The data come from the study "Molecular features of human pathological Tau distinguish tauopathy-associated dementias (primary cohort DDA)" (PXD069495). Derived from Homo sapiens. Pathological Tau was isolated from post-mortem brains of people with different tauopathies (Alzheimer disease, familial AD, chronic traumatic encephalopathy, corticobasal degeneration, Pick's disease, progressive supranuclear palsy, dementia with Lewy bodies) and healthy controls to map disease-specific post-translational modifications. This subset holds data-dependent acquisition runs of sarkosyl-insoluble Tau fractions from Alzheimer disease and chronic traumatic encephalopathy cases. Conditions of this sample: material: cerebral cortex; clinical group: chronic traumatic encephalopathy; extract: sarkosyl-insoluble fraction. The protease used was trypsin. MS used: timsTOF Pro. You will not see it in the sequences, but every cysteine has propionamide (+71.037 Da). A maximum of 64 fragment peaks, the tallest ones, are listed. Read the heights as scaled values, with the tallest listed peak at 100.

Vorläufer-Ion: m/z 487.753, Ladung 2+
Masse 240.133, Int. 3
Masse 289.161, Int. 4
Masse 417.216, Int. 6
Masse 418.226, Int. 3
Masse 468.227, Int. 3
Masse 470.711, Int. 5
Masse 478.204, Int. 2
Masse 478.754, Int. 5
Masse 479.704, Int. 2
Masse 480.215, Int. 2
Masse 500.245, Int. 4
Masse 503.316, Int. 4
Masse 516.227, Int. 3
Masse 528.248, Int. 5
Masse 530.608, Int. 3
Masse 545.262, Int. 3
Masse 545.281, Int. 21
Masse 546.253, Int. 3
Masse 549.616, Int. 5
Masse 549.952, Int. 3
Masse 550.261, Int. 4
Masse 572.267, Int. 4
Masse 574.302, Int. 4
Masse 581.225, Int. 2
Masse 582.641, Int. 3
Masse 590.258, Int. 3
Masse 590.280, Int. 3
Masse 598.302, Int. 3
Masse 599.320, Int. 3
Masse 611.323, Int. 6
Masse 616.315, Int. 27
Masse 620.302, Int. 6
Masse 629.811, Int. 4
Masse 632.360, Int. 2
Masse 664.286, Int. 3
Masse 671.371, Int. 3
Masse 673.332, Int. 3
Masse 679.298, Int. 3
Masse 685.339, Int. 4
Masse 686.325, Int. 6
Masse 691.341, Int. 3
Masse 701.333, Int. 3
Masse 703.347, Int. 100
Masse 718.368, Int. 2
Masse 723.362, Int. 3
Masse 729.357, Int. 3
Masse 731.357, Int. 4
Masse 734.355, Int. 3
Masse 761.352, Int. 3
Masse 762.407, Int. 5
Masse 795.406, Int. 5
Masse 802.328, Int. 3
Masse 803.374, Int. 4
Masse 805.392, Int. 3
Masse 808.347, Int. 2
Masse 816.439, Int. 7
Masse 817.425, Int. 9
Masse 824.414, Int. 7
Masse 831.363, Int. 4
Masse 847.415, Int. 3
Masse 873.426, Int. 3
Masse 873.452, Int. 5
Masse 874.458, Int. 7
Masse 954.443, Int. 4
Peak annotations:
y2 +NR: 289.16
y3 +Q: 417.22
y4 +Q: 545.28
y5 +A: 616.32
y6 +S: 703.35
y7 +I: 816.44
y8 +G: 873.45
y4-NH3: 528.25
y6-H2O: 685.34
y6-NH3: 686.33
p-H2O++: 478.75
Candidate: TGISAQQNR, probability 0.99
Modified residues: none
Molecular formula: C38H67N15O15
Calculated monoisotopic mass: 973.4941 Da
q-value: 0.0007
Neutral mass: 973.491 Da
Specificity: one end was not made by the enzyme
Order not shown by the fragments: N8-R9